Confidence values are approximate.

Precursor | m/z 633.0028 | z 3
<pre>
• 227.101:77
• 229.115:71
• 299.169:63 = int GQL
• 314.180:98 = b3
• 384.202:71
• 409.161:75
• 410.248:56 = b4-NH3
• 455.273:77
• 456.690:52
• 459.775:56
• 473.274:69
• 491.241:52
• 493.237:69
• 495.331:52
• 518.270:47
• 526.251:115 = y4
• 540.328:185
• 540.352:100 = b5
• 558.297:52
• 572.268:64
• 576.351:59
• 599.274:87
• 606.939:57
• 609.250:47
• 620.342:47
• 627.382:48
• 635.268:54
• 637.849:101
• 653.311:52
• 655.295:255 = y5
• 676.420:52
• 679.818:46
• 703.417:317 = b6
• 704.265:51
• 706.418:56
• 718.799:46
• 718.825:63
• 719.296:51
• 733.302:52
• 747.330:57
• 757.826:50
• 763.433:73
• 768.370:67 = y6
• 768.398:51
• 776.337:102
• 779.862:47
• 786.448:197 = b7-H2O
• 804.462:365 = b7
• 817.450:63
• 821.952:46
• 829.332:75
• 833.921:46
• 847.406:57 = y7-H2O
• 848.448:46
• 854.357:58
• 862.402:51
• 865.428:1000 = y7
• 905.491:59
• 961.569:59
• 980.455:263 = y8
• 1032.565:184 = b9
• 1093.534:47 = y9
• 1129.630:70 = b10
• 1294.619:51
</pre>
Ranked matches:
- KGQLLYTIDPLEYDTK, probability 99%
Theoretical neutral mass: 1895.9880 Da; Explained intensity: 52%; Cleavages seen: 9 of 15; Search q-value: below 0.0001; Precursor neutral mass: 1895.987 Da; Residues whose order the peaks leave open: K1-Q3, Y13-K16

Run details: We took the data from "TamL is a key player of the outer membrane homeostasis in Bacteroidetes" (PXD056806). Species of origin: Flavobacterium johnsoniae. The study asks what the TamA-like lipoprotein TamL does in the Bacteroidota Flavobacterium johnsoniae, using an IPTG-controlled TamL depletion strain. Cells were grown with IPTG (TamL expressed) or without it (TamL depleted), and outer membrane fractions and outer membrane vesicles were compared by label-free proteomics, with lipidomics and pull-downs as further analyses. Sample conditions: medium: CYE medium. The proteins underwent trypsin digestion. MS used: timsTOF Pro.